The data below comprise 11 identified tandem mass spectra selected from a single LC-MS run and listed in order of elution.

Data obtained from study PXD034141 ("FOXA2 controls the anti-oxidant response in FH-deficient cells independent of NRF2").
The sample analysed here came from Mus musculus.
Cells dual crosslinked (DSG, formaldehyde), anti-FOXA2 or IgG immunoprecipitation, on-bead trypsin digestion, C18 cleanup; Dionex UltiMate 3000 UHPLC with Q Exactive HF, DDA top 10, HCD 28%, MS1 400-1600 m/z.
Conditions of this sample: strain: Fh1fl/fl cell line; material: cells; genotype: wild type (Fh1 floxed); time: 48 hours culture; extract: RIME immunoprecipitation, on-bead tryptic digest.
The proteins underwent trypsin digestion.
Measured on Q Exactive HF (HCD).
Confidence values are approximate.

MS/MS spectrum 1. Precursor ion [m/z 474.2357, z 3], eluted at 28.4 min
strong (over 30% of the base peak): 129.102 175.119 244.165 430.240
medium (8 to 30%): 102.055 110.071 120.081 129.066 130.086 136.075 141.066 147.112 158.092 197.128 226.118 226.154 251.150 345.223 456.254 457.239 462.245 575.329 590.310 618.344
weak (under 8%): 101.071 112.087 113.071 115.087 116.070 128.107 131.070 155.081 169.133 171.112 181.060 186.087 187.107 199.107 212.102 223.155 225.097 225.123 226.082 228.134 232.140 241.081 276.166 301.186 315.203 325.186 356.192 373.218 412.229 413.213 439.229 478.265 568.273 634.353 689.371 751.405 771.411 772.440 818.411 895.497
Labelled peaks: Q immonium = 101.071; H immonium = 110.071; y1-H2O = 129.102; y1-NH3 = 130.086; Y immonium = 136.075; y1 = 147.112; a2 = 197.128; b2 = 225.123; y2-H2O = 226.154; y2 = 244.165; y3 = 315.203; y4 = 478.265; y6 = 634.353; y7 = 771.411
ID: (pyro)-QLNSSHHGVYAPK
Estimated confidence: almost certain
Alternatives: none in contention

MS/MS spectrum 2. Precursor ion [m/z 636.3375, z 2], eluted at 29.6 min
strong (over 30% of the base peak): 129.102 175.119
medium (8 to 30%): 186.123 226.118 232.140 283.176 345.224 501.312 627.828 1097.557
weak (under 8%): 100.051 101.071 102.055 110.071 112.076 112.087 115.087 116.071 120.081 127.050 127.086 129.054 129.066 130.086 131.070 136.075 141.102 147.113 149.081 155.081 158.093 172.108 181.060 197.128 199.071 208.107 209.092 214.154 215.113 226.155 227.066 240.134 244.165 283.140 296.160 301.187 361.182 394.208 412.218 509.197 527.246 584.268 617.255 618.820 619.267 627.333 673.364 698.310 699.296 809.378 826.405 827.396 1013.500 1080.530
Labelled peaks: a1 = 101.071; E immonium = 102.055; R-NH3 immonium = 112.087; y1-NH3 = 158.093; y1 = 175.119; a2 = 214.154; b3-NH3 = 296.160; y3 = 361.182; y5 = 619.267; precursor-H2O++ = 627.333; precursor-NH3++ = 627.828; y9-NH3 = 1013.500; b10-NH3 = 1080.530; b10 = 1097.557
ID: QLAALREEADR
Estimated confidence: highly likely
Alternatives: none in contention

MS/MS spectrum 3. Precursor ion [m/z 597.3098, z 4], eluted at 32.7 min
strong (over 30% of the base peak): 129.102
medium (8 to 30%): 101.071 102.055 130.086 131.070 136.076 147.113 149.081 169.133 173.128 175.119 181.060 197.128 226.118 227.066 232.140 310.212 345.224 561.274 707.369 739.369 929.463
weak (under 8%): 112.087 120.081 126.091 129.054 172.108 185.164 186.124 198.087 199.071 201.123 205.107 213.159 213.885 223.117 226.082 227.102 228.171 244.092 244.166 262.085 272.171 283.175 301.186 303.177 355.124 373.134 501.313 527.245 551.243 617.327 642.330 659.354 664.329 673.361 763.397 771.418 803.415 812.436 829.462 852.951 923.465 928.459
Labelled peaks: a1 = 101.071; E immonium = 102.055; R-NH3 immonium = 112.087; y1 = 175.119; b2-H2O = 226.082; b2-NH3 = 227.066; b2 = 244.092; y2 = 272.171; b3-H2O = 355.124; b3 = 373.134; b5-H2O = 551.243; y11++ = 617.327; b6-H2O = 664.329; y13-CH4SO++ = 707.369; y13++ = 739.369; b7-H2O = 763.397; y14-CH4SO++ = 771.418; y14++ = 803.415; y15++ = 852.951; y8 = 923.465
ID: QDEPVIVKPM(ox)PGRPNTQNPPR
Estimated confidence: highly likely
Alternatives: none in contention

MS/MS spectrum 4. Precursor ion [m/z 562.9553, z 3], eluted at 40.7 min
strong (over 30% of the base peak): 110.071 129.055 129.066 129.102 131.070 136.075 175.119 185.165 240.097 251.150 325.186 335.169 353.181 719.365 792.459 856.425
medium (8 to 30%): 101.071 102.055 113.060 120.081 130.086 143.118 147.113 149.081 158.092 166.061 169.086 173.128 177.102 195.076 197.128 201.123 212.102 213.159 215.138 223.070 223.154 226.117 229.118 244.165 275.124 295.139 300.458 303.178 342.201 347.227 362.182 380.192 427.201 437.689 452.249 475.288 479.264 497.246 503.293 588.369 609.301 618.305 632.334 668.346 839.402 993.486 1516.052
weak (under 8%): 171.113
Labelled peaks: Q immonium = 101.071; E immonium = 102.055; H immonium = 110.071; y1-NH3 = 158.092; int SL-CO = 173.128; y1 = 175.119; int LV-CO = 185.165; int SL = 201.123; a2 = 212.102; int LV = 213.159; b2-NH3 = 223.070; int LH-CO = 223.154; int VE = 229.118; b2 = 240.097; int LH = 251.150; int HH = 275.124; y2 = 303.178; a3 = 325.186; b3-H2O = 335.169; int LVE = 342.201; b3 = 353.181; int ELH-H2O = 362.182; int ELH = 380.192; b4 = 452.249; int VELH = 479.264; y8++ = 497.246; y4 = 503.293; y10-H2O++ = 609.301; y10++ = 618.305; y5 = 632.334; y6 = 719.365; y7-NH3 = 839.402; y7 = 856.425; y8 = 993.486
ID: (pyro)-QQLVELHHSESLQR
Estimated confidence: almost certain
Alternatives: none in contention

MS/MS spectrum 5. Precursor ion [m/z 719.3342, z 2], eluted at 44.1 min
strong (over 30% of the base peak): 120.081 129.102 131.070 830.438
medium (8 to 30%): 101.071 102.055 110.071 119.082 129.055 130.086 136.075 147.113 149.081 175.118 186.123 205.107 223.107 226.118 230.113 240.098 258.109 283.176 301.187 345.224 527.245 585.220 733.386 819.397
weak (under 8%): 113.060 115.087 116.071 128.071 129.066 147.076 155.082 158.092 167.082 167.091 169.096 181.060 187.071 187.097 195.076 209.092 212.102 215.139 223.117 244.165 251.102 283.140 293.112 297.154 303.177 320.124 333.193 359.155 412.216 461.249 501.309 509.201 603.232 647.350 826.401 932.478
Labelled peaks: Q immonium = 101.071; E immonium = 102.055; y1-H2O = 129.102; y1-NH3 = 130.086; y1 = 147.113; b2-H2O = 212.102; b2 = 230.113; y2 = 333.193; b3 = 359.155; y3 = 461.249; y5 = 647.350; y7 = 819.397; y8 = 932.478
ID: TQEM(ox)LGDSVQWK
Estimated confidence: highly likely
Alternatives: none in contention

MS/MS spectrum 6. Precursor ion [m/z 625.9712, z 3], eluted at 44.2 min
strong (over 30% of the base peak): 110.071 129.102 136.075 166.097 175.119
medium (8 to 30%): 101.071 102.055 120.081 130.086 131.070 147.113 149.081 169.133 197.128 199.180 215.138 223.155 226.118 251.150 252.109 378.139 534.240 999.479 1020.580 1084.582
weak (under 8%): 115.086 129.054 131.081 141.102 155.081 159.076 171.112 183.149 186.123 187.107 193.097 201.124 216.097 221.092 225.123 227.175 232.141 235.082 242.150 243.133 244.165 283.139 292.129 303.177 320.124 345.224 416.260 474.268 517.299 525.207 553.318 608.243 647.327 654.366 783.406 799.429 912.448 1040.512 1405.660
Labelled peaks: Q immonium = 101.071; E immonium = 102.055; H immonium = 110.071; F immonium = 120.081; y1 = 175.119; y2 = 303.177; b3 = 378.139; y3 = 416.260; b4 = 525.207; y4 = 553.318; b5-H2O = 608.243; y5 = 654.366; y6 = 783.406; y7 = 912.448; y8 = 1040.512
ID: (pyro)-QEHFTPLQEETHIQR
Estimated confidence: almost certain
Alternatives: none in contention

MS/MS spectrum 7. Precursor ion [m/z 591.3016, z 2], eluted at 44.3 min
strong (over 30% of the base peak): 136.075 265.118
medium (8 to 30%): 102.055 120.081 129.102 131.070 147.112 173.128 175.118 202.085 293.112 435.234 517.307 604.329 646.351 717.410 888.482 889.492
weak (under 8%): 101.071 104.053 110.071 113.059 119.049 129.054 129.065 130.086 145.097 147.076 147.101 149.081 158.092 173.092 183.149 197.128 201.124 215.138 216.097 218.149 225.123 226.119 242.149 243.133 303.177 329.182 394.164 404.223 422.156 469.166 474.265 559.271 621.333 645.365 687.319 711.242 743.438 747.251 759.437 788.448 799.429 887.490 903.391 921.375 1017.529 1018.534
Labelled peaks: Q immonium = 101.071; E immonium = 102.055; y1-H2O = 129.102; y1-NH3 = 130.086; Y immonium = 136.075; int TA-CO = 145.097; y1 = 147.112; int TA = 173.092; int LS-CO = 173.128; int LS = 201.124; int LE-CO = 215.138; int SQ = 216.097; int LE-H2O = 225.123; int QL = 242.149; int LE = 243.133; a2 = 265.118; b2 = 293.112; int LSQ = 329.182; b3 = 394.164; y5 = 604.329; y6 = 717.410; y7 = 788.448; y8 = 889.492; y9 = 1018.534
ID: YETALSQLEK
Estimated confidence: highly likely
Alternatives: none in contention

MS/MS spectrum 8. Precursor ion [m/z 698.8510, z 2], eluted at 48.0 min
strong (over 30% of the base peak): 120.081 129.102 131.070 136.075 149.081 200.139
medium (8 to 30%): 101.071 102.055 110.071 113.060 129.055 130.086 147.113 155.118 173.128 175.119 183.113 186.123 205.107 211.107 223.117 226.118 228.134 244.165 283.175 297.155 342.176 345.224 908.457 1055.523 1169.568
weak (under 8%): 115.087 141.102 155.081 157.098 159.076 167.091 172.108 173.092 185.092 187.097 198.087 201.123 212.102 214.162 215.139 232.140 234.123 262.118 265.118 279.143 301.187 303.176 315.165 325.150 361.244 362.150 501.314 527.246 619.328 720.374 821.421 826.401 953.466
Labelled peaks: E immonium = 102.055; F immonium = 120.081; y1-H2O = 129.102; y1-NH3 = 130.086; y1 = 147.113; a2 = 200.139; b2-NH3 = 211.107; b2 = 228.134; b3-NH3 = 325.150; b3 = 342.176; y3 = 361.244; y5 = 619.328; y6 = 720.374; y7 = 821.421; y8 = 908.457; y9 = 1055.523; y10 = 1169.568
ID: NLNFSTTEETLK
Estimated confidence: almost certain
Alternatives: none in contention

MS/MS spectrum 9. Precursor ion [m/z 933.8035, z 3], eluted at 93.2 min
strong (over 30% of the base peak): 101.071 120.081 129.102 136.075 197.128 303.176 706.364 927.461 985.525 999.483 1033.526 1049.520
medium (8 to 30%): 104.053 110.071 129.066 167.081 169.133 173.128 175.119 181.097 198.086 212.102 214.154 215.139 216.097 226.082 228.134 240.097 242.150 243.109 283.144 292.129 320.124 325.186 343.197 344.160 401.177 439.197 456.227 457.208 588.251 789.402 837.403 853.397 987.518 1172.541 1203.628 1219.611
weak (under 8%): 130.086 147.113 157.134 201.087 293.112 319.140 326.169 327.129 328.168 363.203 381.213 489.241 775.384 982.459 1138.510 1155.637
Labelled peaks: a1 = 101.071; M immonium = 104.053; F immonium = 120.081; y1 = 175.119; a2 = 214.154; b2 = 242.150; b3-H2O = 325.186; b3-NH3 = 326.169; b3 = 343.197; int PVM(ox) = 344.160; int TNQG = 401.177; b4-H2O = 456.227; b4-NH3 = 457.208; b5-NH3 = 588.251; y5 = 706.364; b7 = 775.384; y6-CH4SO = 789.402; y6 = 853.397; y8-CH4SO = 985.525; y8 = 1049.520
ID: QLTMMVAFTTITNQGLPVM(ox)PTFWR
Estimated confidence: highly likely
Alternatives: none in contention

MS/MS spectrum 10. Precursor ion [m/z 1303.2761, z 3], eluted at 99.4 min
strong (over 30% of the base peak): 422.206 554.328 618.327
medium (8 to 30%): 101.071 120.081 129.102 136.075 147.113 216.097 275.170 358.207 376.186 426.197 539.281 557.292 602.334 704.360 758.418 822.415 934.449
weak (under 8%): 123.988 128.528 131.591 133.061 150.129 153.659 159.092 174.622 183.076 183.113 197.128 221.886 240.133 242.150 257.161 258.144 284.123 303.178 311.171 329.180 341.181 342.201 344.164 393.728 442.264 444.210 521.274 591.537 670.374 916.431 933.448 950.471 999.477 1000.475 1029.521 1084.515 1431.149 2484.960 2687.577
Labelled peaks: Q immonium = 101.071; F immonium = 120.081; y1-H2O = 129.102; Y immonium = 136.075; y1 = 147.113; b2-H2O = 183.113; int PV = 197.128; int SQ = 216.097; int QI = 242.150; y2-H2O = 257.161; y2-NH3 = 258.144; y2 = 275.170; int PEG = 284.123; b3-H2O = 311.171; b3 = 329.180; int IDL = 342.201; int PVM(ox) = 344.164; y3-CH4SO = 358.207; int DLF = 376.186; y3 = 422.206; b4 = 442.264; int SQID = 444.210; y4 = 521.274; b5-H2O = 539.281; y5-CH4SO = 554.328; b5 = 557.292; y5 = 618.327; b6 = 670.374; y7-CH4SO = 758.418; y7 = 822.415; y8-NH3 = 933.448; y8-NH3 13C = 934.449; y8 = 950.471; b9-H2O = 1029.521; y25++ = 1431.149
ID: ISQIDLFTEPEGLGLLNSYFDDTEEMQGFPVM(ox)QK
Estimated confidence: highly likely
Alternatives: none in contention

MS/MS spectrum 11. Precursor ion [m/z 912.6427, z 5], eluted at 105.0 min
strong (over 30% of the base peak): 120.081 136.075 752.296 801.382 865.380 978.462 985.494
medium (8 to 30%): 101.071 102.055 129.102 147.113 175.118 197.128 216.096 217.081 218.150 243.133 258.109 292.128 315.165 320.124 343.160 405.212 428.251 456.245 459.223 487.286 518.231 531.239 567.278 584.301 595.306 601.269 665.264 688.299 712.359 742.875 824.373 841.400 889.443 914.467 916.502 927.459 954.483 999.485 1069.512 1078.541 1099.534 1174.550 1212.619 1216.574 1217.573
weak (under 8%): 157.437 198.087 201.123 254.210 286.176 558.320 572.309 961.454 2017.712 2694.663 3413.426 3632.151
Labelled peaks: Q immonium = 101.071; E immonium = 102.055; F immonium = 120.081; Y immonium = 136.075; y1 = 175.118; int SQ-H2O = 198.087; a2 = 201.123; int SQ = 216.096; int SE = 217.081; int EI = 243.133; int QE = 258.109; int LTA = 286.176; int YQ = 292.128; a3 = 315.165; b3 = 343.160; int LYQ = 405.212; a4 = 428.251; b4 = 456.245; y4 = 518.231; b5-NH3 = 567.278; b5 = 584.301; y5-CH4SO = 601.269; y5 = 665.264; y6-CH4SO = 688.299; b6 = 712.359; y6 = 752.296; y7-CH4SO = 801.382; b7-NH3 = 824.373; b7 = 841.400; y7 = 865.380; y8-CH4SO = 914.467; b8 = 954.483; y8 = 978.462; b9 = 1069.512; y10-NH3 = 1174.550; b10 = 1216.574; b10 13C = 1217.573
ID: LDNLQQEIDFLTALYQAELSQM(ox)QTQISETNVILSM(ox)DNNR
Estimated confidence: highly likely
Alternatives: none in contention
Probable co-eluting peptide: QIEQLLELLTTEILNPDSQAPSGVK, 3+, precursor 912.83. Ions: y1 = 147.113; y5 = 487.286; y6 = 558.320; y10 = 985.494; y11 = 1099.534; y12 = 1212.619